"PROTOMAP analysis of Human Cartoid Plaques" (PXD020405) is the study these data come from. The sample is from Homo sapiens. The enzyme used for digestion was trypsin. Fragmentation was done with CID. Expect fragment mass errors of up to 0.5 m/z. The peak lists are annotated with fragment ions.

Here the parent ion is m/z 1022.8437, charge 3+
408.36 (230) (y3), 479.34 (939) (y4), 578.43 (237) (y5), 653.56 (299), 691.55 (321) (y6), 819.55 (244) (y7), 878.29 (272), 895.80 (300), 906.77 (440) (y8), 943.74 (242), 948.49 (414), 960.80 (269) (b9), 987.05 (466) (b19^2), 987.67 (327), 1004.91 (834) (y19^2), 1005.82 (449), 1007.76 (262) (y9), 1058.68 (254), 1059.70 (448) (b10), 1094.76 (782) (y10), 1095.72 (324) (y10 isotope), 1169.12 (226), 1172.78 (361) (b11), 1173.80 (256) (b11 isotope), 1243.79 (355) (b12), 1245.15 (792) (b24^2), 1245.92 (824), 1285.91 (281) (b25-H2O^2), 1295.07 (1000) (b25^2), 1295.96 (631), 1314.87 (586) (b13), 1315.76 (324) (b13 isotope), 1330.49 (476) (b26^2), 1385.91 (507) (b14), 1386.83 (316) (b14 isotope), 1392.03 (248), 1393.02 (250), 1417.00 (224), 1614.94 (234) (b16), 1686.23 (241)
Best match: TEDSGLQTQVIAAATQC(pam)ALSTSQLVAC(cam)TK
Probability correct: 70%